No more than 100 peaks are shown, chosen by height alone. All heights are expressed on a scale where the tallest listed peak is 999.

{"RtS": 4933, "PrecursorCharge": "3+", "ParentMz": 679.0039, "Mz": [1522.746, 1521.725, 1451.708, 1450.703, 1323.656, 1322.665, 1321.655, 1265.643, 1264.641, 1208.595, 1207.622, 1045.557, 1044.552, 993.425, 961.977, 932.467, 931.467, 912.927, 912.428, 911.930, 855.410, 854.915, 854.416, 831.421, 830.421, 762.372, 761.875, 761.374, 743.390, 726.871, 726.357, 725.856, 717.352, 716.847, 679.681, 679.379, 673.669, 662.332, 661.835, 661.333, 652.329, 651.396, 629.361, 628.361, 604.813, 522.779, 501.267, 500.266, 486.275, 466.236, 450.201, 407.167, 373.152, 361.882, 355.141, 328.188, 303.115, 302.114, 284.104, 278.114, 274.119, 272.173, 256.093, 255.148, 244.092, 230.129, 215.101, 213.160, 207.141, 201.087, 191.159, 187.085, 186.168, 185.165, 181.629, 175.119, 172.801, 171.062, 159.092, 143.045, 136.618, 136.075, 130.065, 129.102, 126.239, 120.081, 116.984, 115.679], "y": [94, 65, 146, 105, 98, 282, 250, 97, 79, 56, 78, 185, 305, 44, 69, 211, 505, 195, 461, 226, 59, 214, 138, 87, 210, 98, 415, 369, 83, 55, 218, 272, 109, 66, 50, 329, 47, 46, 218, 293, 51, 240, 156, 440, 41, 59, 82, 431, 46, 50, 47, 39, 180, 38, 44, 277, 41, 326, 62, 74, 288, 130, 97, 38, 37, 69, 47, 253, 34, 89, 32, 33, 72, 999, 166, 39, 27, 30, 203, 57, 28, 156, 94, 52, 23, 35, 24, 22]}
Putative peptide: LVDWAEGGYLTSDKPMPR [99%]
Modifications: none | Elemental formula: C91H139N23O28S | Calculated mass: 2033.9881 Da | Mass error: +0.9 ppm | Matched intensity: 83% | Bond coverage: 15 of 17 | Residues the ladder does not order: L1-V2, P15-M16
Peak identities: 185.165 [a2]; 931.467 [y8]; 912.428 [y16 2+ 13C]; 628.361 [y5]; 500.266 [y4]; 761.875 [y14 2+ 13C]; 761.374 [y14 2+]; 302.114 [int(DW)]; 1044.552 [y9]; 661.333 [y12 2+]; 274.119 [int(DW-CO)]; 1322.665 [y12 13C]; 328.188 [b3]; 725.856 [y13 2+]; 213.160 [b2]; 1321.655 [y12]; 911.930 [y16 2+]; 661.835 [y12 2+ 13C]; 726.357 [y13 2+ 13C]; 854.915 [y15 2+ 13C]; 932.467 [y8 13C]; 830.421 [y7]; 159.092 [Imm-W]; 912.927 [y16 2+ 13C2]; 1045.557 [y9 13C]; 373.152 [int(DWA)]; 629.361 [y5 13C]; 136.075 [Imm-Y]; 1451.708 [y13 13C]; 854.416 [y15 2+]; 272.173 [y2]; 717.352 [y13-H2O 2+ 13C]; 1450.703 [y13]; 762.372 [y14 2+ 13C2]; 1265.643 [y11 13C]; 201.087 [int(AE)]; 831.421 [y7 13C]; 743.390 [y6]; 501.267 [y4 13C]; 1264.641 [y11]; 1207.622 [y10]; 278.114 [int(GGY)]; 186.168 [a2 13C]; 716.847 [y13-H2O 2+]; 1521.725 [y14]; 855.410 [y15 2+ 13C2]; 522.779 [y9 2+]; 652.329 [y12-H2O 2+]; 466.236 [y8 2+]; 215.101 [int(VD)]; 662.332 [y12 2+ 13C2]; 303.115 [int(DW) 13C]; 175.119 [y1]; 255.148 [y2-NH3]; 244.092 [int(EGG)]

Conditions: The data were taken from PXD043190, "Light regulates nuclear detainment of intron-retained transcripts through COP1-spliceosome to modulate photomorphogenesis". In terms of species, the sample is from Arabidopsis thaliana. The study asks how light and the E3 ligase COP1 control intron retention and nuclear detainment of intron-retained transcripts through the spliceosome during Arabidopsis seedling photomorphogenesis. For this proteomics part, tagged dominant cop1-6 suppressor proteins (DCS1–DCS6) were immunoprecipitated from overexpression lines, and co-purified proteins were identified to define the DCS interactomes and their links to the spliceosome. Conditions of this sample: genotype: DCS3 overexpression (HA tag); treatment: immunoprecipitation bait DCS3 (HA tag). enzyme=trypsin. Precursors were fragmented using HCD; instrument: Orbitrap Fusion.